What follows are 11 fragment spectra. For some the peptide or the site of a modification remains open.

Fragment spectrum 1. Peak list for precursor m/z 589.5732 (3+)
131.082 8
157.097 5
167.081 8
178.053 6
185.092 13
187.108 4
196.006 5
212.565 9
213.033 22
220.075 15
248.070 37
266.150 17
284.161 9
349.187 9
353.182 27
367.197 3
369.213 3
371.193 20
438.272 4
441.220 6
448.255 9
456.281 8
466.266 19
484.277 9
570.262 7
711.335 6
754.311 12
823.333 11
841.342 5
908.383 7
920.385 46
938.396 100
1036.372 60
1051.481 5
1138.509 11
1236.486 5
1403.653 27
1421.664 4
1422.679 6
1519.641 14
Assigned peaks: 441.220 is y3 +HRE | 570.262 is y4 +E | 1036.372 is y8 | 1236.486 is y10 +SI | 1519.641 is y13 +PSV | 248.070 is b2 +SC[Carbamidomethyl] | 754.311 is y6-H3PO4 | 841.342 is y7-H3PO4 | 938.396 is y8-H3PO4 | 1051.481 is y9-H3PO4 | 1138.509 is y10-H3PO4 | 1421.664 is y13-H3PO4 | 711.335 is y13-H3PO4(2+) | 220.075 is a2 | 157.097 is PS-CO internal | 167.081 is PS-H2O internal | 185.092 is PS internal | 187.108 is SV internal | 266.150 is PSV-H2O internal | 284.161 is PSV internal | 371.193 is PSVS internal | 484.277 is PSVSI internal | 1422.679 is y13-H3PO4 isotope
Interpretation: SC[Carbamidomethyl]PSVSIPSS[Phospho]DEHRE
Assignment confidence: high
Other possibilities: SC[Carbamidomethyl]PSVSIPS[Phospho]SDEHRE, very low
Positional isomers that this scan does not fully resolve.

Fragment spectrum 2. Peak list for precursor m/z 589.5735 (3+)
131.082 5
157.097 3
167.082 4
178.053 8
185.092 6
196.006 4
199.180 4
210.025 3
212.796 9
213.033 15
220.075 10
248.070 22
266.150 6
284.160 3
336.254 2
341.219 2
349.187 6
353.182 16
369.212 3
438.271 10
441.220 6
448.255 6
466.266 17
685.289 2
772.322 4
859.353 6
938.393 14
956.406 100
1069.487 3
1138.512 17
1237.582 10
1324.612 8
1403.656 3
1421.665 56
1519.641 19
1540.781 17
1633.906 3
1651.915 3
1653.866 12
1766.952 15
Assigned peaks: 441.220 is y3 +HRE | 685.289 is y5 +DE | 772.322 is y6 +S | 859.353 is y7 +S | 956.406 is y8 +P | 1069.487 is y9 +I | 1519.641 is y13 | 248.070 is b2 +SC[Carbamidomethyl] | 938.393 is y8-H2O | 1138.512 is y10-H3PO4 | 1237.582 is y11-H3PO4 | 1324.612 is y12-H3PO4 | 1421.665 is y13-H3PO4 | 220.075 is a2 | 157.097 is PS-CO internal | 167.082 is PS-H2O internal | 185.092 is PS internal | 266.150 is PSV-H2O internal | 284.160 is PSV internal
Interpretation: SC[Carbamidomethyl]PSVS[Phospho]IPSSDEHRE
Assignment confidence: high
Other possibilities: SC[Carbamidomethyl]PS[Phospho]VSIPSSDEHRE, very low
Positional isomers that this scan does not fully resolve.

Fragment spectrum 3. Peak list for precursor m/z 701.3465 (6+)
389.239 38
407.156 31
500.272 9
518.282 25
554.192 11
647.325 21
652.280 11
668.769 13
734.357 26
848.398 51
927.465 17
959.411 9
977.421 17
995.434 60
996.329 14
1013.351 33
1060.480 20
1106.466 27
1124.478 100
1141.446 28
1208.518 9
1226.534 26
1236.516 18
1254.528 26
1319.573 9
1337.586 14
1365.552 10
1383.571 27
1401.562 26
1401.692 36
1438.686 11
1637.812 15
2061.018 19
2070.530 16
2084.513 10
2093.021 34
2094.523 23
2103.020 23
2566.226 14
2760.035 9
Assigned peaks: nothing assigned
Interpretation: no reliable match

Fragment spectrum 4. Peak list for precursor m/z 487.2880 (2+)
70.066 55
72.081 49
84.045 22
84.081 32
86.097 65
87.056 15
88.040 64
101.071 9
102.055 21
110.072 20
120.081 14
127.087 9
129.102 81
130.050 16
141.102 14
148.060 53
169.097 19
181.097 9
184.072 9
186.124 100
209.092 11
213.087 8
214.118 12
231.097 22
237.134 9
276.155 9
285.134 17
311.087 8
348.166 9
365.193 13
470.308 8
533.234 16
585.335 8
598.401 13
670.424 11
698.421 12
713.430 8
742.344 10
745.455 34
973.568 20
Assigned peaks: 148.060 is y1 +E | 276.155 is y2 +K | 745.455 is y6 | 585.335 is b5 | 698.421 is b6 +I | 130.050 is y1-H2O | 670.424 is a6 | 973.568 is parent | 470.308 is LRSI internal | 84.045 is Imm-E-H2O | 84.081 is Imm-K-NH3 | 86.097 is Imm-L/I | 88.040 is Imm-D | 102.055 is Imm-E
Interpretation: LDLRSIKE
Assignment confidence: moderate

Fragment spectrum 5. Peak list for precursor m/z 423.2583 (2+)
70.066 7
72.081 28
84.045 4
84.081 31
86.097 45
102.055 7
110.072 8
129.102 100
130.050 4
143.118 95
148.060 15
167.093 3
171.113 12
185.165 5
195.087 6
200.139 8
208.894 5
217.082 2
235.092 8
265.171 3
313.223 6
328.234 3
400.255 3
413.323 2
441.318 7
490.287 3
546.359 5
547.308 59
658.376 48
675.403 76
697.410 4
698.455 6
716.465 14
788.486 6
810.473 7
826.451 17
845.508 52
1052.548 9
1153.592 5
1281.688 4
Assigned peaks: nothing assigned
Interpretation: unidentified

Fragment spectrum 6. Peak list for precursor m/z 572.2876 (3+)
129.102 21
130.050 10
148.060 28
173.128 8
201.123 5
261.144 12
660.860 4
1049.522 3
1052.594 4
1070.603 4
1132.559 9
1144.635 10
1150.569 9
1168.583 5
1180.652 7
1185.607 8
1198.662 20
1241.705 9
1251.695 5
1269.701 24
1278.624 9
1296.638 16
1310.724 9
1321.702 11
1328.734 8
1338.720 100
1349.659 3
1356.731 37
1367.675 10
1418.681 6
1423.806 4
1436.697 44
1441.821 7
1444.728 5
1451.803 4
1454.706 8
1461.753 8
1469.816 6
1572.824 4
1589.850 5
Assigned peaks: 148.060 is y1 +E | 261.144 is y2 +I | 1168.583 is b10 | 1296.638 is b11 +Q | 1367.675 is b12 +A | 1454.706 is b13 +S | 130.050 is y1-H2O | 1049.522 is b9-H2O | 1070.603 is b10-H3PO4 | 1150.569 is b10-H2O | 1198.662 is b11-H3PO4 | 1278.624 is b11-H2O | 1269.701 is b12-H3PO4 | 1349.659 is b12-H2O | 1356.731 is b13-H3PO4 | 1436.697 is b13-H2O | 1469.816 is b14-H3PO4 | 173.128 is SI-CO internal | 201.123 is SI internal
Interpretation: RAKRTLS[Phospho]SSTQASIE
Assignment confidence: very low
Other possibilities: RAKRTLS[Phospho]SSTQASLE, very low; RAKRTLSS[Phospho]STQASIE, very low; RAKRTLSSS[Phospho]TQASIE, very low

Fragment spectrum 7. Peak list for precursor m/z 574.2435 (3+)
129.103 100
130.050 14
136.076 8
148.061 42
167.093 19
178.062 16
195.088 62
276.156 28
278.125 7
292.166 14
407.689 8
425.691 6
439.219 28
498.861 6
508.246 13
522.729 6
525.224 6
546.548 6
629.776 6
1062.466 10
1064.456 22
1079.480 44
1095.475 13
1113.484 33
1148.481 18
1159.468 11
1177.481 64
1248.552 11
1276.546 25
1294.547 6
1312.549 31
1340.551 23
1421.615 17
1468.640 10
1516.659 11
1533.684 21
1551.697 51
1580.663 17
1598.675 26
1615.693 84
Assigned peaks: nothing assigned
Interpretation: none found

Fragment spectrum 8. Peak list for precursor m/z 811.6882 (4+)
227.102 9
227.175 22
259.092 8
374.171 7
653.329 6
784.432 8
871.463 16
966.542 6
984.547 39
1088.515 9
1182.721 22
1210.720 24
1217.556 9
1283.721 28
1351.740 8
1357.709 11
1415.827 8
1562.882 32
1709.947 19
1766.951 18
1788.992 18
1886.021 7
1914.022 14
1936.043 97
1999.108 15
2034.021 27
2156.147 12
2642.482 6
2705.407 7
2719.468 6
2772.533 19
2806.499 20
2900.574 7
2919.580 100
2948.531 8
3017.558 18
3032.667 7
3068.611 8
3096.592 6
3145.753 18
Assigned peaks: 1283.721 is y11 | 2034.021 is y17 | 3017.558 is y26 | 227.175 is b2 +LI | 1210.720 is b11 | 259.092 is y2-H2O | 1562.882 is y14-H3PO4 | 1709.947 is y15-H3PO4 | 1936.043 is y17-H3PO4 | 2719.468 is y24-H3PO4 | 2806.499 is y25-H3PO4 | 2919.580 is y26-H3PO4 | 3032.667 is y27-H3PO4 | 1182.721 is a11 | 227.102 is PE internal | 374.171 is PEF internal
Interpretation: LILSPRSKESVPEFPLS[Phospho]PPKKKDLSLEE
Assignment confidence: high

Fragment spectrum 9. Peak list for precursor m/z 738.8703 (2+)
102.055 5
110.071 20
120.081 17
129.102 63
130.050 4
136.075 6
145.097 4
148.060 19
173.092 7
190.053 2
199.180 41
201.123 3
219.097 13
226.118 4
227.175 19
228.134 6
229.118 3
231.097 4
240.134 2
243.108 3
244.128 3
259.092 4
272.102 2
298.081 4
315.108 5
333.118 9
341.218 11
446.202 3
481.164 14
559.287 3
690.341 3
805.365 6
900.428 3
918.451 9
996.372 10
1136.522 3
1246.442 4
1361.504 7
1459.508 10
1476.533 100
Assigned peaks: nothing assigned
Interpretation: no peptide assigned

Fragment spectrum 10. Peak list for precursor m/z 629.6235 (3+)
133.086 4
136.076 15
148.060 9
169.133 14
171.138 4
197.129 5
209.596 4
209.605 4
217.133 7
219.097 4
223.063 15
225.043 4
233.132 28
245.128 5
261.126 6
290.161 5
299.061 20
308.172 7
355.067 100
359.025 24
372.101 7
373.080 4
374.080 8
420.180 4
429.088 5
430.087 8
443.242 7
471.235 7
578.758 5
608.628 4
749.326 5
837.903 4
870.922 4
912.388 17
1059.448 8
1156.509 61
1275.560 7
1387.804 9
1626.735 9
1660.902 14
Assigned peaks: nothing assigned
Interpretation: no peptide assigned

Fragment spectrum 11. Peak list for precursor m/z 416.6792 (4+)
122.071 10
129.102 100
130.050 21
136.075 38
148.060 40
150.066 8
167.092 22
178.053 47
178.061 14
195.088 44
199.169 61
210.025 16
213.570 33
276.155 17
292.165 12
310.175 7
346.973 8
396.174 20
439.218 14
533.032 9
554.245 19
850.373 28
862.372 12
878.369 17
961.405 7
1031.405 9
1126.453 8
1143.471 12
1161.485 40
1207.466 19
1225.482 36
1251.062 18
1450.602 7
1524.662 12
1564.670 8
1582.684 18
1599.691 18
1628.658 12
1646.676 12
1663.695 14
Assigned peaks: nothing assigned
Interpretation: unassigned

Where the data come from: Sample organism: Homo sapiens. Peptides were produced with Glu-C as the protease. Instrument of acquisition: Q Exactive. These are deconvoluted peaks, so an ion of higher charge, the precursor included, can appear at its 1+ m/z.